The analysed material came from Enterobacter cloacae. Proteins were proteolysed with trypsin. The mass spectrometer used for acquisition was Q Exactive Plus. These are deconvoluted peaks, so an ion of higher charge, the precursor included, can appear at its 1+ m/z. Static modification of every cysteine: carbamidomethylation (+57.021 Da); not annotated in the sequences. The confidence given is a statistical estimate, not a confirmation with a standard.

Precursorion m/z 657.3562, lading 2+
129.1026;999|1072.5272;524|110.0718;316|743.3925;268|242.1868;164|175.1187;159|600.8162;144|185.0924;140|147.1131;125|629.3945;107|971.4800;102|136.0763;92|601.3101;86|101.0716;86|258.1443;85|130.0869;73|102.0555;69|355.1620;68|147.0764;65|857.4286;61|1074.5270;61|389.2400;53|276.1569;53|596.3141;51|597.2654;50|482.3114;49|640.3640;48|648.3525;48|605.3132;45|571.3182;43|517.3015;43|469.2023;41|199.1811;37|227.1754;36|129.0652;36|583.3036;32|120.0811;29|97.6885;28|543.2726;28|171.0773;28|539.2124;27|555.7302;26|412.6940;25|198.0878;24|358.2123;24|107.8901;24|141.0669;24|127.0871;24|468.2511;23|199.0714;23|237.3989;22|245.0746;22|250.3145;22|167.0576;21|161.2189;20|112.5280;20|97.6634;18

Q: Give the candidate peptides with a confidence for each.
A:
- LKTNNPEQIEK	0.99

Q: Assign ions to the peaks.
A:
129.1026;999 [y1-H2O]|1072.5272;524 [y9]|110.0718;316 [n/a]|743.3925;268 [y6]|242.1868;164 [b2]|175.1187;159 [n/a]|600.8162;144 [y10^2+]|185.0924;140 [n/a]|147.1131;125 [y1]|629.3945;107 [n/a]|971.4800;102 [y8]|136.0763;92 [n/a]|601.3101;86 [n/a]|101.0716;86 [imm Q]|258.1443;85 [y2-H2O]|130.0869;73 [y1-NH3]|102.0555;69 [imm E]|355.1620;68 [internal PEQ]|147.0764;65 [n/a]|857.4286;61 [y7]|1074.5270;61 [n/a]|389.2400;53 [y3]|276.1569;53 [y2]|596.3141;51 [n/a]|597.2654;50 [n/a]|482.3114;49 [n/a]|640.3640;48 [n/a]|648.3525;48 [prec-H2O^2+]|605.3132;45 [n/a]|571.3182;43 [b5]|517.3015;43 [y4]|469.2023;41 [internal NPEQ]|199.1811;37 [n/a]|227.1754;36 [n/a]|129.0652;36 [n/a]|583.3036;32 [n/a]|120.0811;29 [n/a]|97.6885;28 [n/a]|543.2726;28 [n/a]|171.0773;28 [n/a]|539.2124;27 [n/a]|555.7302;26 [n/a]|412.6940;25 [n/a]|198.0878;24 [n/a]|358.2123;24 [n/a]|107.8901;24 [n/a]|141.0669;24 [n/a]|127.0871;24 [n/a]|468.2511;23 [n/a]|199.0714;23 [n/a]|237.3989;22 [n/a]|245.0746;22 [n/a]|250.3145;22 [n/a]|167.0576;21 [n/a]|161.2189;20 [n/a]|112.5280;20 [n/a]|97.6634;18 [n/a]

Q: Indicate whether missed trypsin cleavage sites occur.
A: 1 in total, after K2.